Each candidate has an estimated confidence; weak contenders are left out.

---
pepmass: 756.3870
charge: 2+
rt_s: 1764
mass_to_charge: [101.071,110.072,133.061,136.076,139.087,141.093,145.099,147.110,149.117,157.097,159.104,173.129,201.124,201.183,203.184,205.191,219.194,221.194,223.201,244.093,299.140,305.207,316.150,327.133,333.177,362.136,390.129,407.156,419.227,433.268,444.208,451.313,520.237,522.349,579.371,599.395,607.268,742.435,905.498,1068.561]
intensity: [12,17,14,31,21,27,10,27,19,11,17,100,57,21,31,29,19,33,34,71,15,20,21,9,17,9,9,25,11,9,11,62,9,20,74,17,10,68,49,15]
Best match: TVDQYYYGAK[iTRAQ8plex]
Match confidence: secure, 99%
Modified residues: an iTRAQ 8-plex tag on K10
Formula: C63[13C]7H102N15[15N]O21
Theoretical neutral mass: 1510.7611 Da
Backbone bonds with an ion: 8 of 9
Organism: Penaeus vannamei
Measured neutral mass: 1510.759 Da
Peaks accounted for:
mz,ion
101.071,imm(Q)
136.076,imm(Y)
173.129,a(2)
201.124,b(2)
244.093,int DQ
299.140,int YY-CO
316.150,b(3)
327.133,int YY
407.156,int DQY
444.208,b(4)
451.313,y(1)
522.349,y(2)
579.371,y(3)
607.268,b(5)
742.435,y(4)
905.498,y(5)
1068.561,y(6)

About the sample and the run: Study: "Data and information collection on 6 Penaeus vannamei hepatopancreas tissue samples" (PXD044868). Species sampled: Penaeus vannamei. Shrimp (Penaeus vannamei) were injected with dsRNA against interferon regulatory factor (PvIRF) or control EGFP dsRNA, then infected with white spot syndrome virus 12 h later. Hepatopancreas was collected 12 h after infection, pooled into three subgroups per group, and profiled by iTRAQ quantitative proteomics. Sample details: material: hepatopancreas; treatment: white spot syndrome virus infection; time: 12 h post infection. The proteins had been digested by trypsin. Spectra from Q Exactive HF.